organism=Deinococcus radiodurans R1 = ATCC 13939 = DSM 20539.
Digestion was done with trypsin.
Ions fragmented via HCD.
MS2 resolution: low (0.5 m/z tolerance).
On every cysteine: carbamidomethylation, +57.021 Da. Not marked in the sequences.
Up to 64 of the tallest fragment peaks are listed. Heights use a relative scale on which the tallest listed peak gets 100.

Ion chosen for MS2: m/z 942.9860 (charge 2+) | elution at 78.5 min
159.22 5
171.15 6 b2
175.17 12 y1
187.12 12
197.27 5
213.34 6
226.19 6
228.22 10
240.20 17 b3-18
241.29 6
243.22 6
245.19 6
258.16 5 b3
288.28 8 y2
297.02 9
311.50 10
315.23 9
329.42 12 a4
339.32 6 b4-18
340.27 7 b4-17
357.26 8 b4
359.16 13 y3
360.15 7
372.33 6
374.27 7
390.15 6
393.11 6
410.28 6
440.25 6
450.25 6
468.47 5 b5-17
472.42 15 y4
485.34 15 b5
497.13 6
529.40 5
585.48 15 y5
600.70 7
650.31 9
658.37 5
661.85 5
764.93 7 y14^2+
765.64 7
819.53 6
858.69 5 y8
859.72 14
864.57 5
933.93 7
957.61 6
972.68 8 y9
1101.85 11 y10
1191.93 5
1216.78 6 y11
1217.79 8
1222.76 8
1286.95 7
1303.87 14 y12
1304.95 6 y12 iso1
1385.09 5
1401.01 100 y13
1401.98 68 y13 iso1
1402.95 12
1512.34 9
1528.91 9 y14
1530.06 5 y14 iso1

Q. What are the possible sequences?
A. LGSVQPSDENGTDLLAIR (almost certain, 99%)

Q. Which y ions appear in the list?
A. y1, y2, y3, y4, y5, y8, y9, y10, y11, y12, y13 and y14.

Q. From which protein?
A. Thioredoxin-like fold domain-containing protein (DR_2019, Q9RSV3), residues 118 to 135.

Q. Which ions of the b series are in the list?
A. b2, b3, b4 and b5.